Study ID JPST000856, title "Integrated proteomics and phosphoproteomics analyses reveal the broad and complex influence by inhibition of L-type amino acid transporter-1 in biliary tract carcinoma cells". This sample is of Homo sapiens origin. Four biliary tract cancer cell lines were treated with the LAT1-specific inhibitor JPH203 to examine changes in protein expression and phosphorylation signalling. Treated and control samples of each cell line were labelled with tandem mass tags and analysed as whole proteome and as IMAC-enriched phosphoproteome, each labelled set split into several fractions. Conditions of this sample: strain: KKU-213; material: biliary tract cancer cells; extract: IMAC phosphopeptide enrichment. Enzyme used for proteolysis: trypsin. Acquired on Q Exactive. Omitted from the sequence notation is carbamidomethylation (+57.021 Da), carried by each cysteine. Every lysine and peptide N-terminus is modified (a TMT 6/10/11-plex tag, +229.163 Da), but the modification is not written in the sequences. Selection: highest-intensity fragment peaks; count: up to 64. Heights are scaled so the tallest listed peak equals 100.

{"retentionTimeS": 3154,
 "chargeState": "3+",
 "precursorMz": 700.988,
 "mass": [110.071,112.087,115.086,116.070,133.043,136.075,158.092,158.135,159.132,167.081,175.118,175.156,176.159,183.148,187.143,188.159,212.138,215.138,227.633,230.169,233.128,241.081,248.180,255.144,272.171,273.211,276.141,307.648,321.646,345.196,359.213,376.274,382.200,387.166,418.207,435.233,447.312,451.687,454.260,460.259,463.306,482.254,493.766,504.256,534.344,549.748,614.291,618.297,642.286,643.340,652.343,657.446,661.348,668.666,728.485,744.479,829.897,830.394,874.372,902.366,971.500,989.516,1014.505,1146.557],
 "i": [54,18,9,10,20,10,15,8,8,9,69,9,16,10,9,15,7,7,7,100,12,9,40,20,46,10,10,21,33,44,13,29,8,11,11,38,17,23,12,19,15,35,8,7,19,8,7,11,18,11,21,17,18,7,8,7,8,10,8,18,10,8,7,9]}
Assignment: DHCMEITIRNS(ph)PYR, probability 98%
Mods: phosphorylation on S11
Calculated mass: 2099.9485 Da
Bond coverage: 7 of 13
Taxon: Homo sapiens
Peaks accounted for: y1 at 175.118 | y3 at 435.233 | b1 at 345.196 | b2 at 482.254 | b3 at 642.286 | b3++ at 321.646 | b4++ at 387.166 | b5 at 902.366 | b5++ at 451.687 | y1-NH3 at 158.092 | y3-NH3 at 418.207 | y4-H3PO4 at 504.256 | y5-H3PO4 at 618.297 | y13-H3PO4++ at 829.897 | b7-H2O++ at 549.748 | a2 at 454.260 | a3 at 614.291 | a5 at 874.372 | immonium H at 110.071 | immonium R-NH3 at 112.087 | immonium C(cam) at 133.043 | immonium Y at 136.075 | intact tag at 230.169 | y13-H3PO4++ 13C at 830.394